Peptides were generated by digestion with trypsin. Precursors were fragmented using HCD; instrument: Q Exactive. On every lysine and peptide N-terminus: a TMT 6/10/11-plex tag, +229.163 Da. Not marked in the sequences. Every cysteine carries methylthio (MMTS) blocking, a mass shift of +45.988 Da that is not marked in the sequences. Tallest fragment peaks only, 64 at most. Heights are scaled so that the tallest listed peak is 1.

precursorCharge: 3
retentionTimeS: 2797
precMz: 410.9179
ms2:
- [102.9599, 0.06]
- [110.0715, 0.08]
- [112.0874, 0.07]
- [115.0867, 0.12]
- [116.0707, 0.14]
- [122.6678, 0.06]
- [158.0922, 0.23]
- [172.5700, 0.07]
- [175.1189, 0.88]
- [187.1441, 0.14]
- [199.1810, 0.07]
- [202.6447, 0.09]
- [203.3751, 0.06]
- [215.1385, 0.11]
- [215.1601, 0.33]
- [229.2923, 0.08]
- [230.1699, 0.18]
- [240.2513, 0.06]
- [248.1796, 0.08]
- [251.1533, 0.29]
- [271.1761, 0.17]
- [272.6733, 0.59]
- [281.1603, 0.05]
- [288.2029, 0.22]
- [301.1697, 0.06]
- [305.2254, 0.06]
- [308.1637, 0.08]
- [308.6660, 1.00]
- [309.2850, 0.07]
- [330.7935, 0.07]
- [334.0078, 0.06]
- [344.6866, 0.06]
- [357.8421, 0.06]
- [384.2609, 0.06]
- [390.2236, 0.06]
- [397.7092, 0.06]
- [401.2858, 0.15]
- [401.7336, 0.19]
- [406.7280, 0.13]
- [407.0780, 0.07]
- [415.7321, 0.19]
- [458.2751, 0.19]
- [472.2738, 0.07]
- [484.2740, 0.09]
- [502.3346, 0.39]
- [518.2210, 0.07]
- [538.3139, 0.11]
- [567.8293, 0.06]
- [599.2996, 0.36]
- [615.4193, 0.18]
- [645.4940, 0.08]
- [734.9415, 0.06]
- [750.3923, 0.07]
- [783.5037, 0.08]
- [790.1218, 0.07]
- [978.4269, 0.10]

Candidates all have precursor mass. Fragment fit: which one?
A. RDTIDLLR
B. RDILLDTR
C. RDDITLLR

Final answer: C, RDDITLLR.

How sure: 0.99
Peak identities:
| m/z | ion |
|---|---|
| 112.0874 | imm. R-NH3 |
| 158.0922 | y_1-NH3 |
| 175.1189 | y_1 |
| 187.1441 | IT-CO internal |
| 215.1385 | IT internal |
| 230.1699 | cleaved tag |
| 251.1533 | b_2^2 |
| 271.1761 | y_2-NH3 |
| 288.2029 | y_2 |
| 308.6660 | b_3^2 |
| 384.2609 | y_3-NH3 |
| 401.2858 | y_3 |
| 406.7280 | b_5-H2O^2 |
| 415.7321 | b_5^2 |
| 472.2738 | b_6^2 |
| 484.2740 | b_2-NH3 |
| 502.3346 | y_4 |
| 599.2996 | b_3-NH3 |
| 615.4193 | y_5 |